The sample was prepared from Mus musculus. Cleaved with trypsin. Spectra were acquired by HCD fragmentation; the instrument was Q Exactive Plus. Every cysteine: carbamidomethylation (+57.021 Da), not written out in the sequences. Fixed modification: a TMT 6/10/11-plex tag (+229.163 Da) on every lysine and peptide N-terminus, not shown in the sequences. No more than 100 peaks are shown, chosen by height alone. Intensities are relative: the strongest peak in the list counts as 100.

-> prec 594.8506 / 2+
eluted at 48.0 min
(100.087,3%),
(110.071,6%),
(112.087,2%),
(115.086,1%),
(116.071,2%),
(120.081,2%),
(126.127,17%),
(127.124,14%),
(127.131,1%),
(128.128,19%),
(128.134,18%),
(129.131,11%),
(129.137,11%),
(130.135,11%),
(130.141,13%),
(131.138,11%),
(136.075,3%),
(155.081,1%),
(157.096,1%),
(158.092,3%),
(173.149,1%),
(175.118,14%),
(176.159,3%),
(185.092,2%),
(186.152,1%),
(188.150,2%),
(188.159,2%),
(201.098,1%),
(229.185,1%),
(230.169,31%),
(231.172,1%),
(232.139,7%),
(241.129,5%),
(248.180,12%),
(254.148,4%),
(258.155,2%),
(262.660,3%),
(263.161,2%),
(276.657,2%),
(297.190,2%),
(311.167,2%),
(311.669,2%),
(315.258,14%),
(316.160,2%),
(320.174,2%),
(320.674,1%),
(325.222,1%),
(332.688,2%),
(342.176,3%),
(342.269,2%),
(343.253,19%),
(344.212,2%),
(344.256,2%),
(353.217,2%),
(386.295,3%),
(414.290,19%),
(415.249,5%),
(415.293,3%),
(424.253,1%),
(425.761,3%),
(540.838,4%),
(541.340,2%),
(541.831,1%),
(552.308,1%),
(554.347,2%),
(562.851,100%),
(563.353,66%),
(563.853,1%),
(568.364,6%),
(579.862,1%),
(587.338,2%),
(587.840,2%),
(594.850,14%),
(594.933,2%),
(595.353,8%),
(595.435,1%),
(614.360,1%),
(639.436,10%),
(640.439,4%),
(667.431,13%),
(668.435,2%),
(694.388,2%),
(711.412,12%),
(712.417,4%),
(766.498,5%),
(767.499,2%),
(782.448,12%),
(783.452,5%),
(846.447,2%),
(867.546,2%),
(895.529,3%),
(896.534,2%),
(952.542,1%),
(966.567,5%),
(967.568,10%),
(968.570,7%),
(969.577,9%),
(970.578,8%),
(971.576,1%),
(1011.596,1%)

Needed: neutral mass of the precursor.
Take the m/z, subtract 1.00728, multiply what remains by 2, and you get 1187.687 Da.

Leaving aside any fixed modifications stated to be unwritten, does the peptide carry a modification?
Yes. Reportable: oxidation on M8.

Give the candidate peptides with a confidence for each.
IAPGVVTM(ox)R (confident)

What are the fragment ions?
112.087: immonium R-NH3, 126.127: reporter ion, 127.124: reporter ion, 127.131: reporter ion, 128.128: reporter ion, 128.134: reporter ion, 129.131: reporter ion, 129.137: reporter ion, 130.135: reporter ion, 130.141: reporter ion, 131.138: reporter ion, 158.092: y1-NH3, 175.118: y1, 230.169: tag ion, 231.172: tag ion 13C, 254.148: internal PGV, 258.155: y2-CH4SO, 315.258: a1, 343.253: b1, 344.256: b1 13C, 353.217: internal PGVV, 386.295: a2, 414.290: b2, 415.293: b2 13C, 562.851: precursor-CH4SO++, 563.353: precursor-CH4SO++ 13C, 563.853: precursor-CH4SO++ 13C2, 568.364: b4, 594.850: precursor++, 595.353: precursor++ 13C, 614.360: y6-CH4SO, 639.436: a5, 640.439: a5 13C, 667.431: b5, 668.435: b5 13C, 711.412: y7-CH4SO, 712.417: y7-CH4SO 13C, 766.498: b6, 767.499: b6 13C, 782.448: y8-CH4SO, 783.452: y8-CH4SO 13C, 846.447: y8, 867.546: b7

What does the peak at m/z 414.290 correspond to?
The annotation at m/z 414.290 is b2, which stands for the first 2 residues (IA), charge 1+.

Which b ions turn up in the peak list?
b1, b2, b4, b5, b6 and b7.

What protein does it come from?
Deubiquitinating protein VCPIP1 (Vcpip1, Q8CDG3), residues 1083 to 1091.